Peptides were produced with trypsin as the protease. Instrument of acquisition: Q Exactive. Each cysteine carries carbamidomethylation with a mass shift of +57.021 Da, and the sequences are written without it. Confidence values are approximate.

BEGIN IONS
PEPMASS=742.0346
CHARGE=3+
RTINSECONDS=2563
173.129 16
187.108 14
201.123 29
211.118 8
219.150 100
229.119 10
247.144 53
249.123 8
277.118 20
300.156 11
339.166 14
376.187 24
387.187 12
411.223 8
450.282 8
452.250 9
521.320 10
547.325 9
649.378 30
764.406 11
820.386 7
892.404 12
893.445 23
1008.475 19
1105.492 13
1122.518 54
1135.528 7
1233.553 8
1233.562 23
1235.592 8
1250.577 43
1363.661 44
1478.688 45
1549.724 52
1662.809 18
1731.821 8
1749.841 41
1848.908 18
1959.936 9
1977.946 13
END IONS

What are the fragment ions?
450.282 y3+ +FRK; 521.320 y4+ +A; 649.378 y5+ +Q; 764.406 y6+ +D; 893.445 y7+ +E; 1008.475 y8+ +D; 1122.518 y9+ +N; 1250.577 y10+ +Q; 1363.661 y11+ +L; 1478.688 y12+ +D; 1549.724 y13+ +A; 1662.809 y14+ +L; 1749.841 y15+ +S; 1848.908 y16+ +V; 1977.946 y17+ +E; 247.144 b2+ +VF; 376.187 b3+ +E; 1105.492 y9-NH3+; 1233.553 y10-NH3+; 1731.821 y15-H2O+; 1959.936 y17-H2O+; 219.150 a2+; 173.129 int. SL-CO; 187.108 int. VS; 201.123 int. SL; 229.119 int. EV; 249.123 int. FE-CO; 277.118 int. FE; 300.156 int. LAD; 387.187 int. SLAD

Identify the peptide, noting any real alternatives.
VFEVSLADLQNDEDQAFRK
Confidence in the match: 0.99

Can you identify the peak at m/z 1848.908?
m/z 1848.908 is labelled y16+, which refers to the last 16 residues (VSLADLQNDEDQAFRK), charge 1+.